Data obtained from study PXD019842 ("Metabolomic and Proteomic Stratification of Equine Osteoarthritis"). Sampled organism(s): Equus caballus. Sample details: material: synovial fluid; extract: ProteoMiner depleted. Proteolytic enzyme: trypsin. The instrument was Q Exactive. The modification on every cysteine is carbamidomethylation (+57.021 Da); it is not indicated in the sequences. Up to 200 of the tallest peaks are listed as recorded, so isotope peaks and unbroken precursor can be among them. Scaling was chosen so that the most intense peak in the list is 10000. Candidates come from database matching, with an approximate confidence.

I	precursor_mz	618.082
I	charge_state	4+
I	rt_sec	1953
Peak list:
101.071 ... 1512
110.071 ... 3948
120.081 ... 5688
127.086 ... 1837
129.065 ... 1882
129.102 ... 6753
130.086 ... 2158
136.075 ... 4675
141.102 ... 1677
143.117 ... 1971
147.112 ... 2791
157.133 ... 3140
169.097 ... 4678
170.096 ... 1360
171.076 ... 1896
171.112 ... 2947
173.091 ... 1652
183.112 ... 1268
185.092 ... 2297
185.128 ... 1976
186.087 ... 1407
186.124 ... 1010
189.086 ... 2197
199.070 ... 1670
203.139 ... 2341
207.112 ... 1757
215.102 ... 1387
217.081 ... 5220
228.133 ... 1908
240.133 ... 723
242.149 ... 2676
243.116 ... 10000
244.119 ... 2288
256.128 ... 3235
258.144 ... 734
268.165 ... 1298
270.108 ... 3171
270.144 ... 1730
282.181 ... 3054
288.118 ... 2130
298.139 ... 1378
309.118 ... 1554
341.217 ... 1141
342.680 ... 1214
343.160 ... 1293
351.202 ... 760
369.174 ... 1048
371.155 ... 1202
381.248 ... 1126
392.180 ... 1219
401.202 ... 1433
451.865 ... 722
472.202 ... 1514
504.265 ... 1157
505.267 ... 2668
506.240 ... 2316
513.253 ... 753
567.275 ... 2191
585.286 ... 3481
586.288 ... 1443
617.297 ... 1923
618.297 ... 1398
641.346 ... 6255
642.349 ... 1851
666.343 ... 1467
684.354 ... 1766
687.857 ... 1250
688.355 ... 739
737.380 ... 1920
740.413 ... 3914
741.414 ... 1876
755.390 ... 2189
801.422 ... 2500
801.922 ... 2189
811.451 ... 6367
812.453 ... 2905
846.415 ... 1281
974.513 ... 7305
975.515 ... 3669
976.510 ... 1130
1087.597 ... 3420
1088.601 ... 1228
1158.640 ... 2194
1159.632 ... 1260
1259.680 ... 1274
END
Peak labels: 147.11 is y1, 641.35 is y6, 740.41 is y7, 811.45 is y8, 974.51 is y9, 1087.60 is y10, 1158.64 is y11, 1259.68 is y12, 687.86 is y13 2+, 801.42 is y16 2+, 217.08 is b2, 472.20 is b5, 585.29 is b6, 684.35 is b7, 755.39 is b8, 129.10 is y1-H2O, 130.09 is y1-NH3, 199.07 is b2-H2O, 567.28 is b6-H2O, 666.34 is b7-H2O, 189.09 is a2, 101.07 is int GA-CO, 129.07 is int GA, 141.10 is int PA-CO, 143.12 is int VA-CO, 157.13 is int AL-CO, 169.10 is int PA, 171.11 is int VA, 173.09 is int TA, 185.09 is int SP, 185.13 is int AL, 215.10 is int VD, 228.13 is int GAV, 242.15 is int ALG, 256.13 is int SPA, 270.11 is int DTA-H2O, 282.18 is int PAL, 288.12 is int DTA, 341.22 is int VALG, 343.16 is int GAVD, 371.16 is int DSPA, 381.25 is int PALV, 401.20 is int DTAL, 110.07 is imm. H, 136.08 is imm. Y, 586.29 is b6 13C, 642.35 is y6 13C, 688.36 is y13 2+ 13C, 741.41 is y7 13C, 801.92 is y16 2+ 13C, 812.45 is y8 13C, 975.52 is y9 13C, 976.51 is y9 13C2, 1088.60 is y10 13C
Sequence: TDSPALVALGAVDTALYAVGGRSHK
Reliability: near certain, 99%
PTMs: none
Monoisotopic mass: 2468.3023 Da
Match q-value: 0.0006
Protein match: C4a anaphylatoxin (LOC100059239, A0A9L0R7H5)
Organism: Equus caballus
Precursor neutral mass: 2468.299 Da
Order taken from the database: T1-D2, S3-A5, G10-V12, G20-H24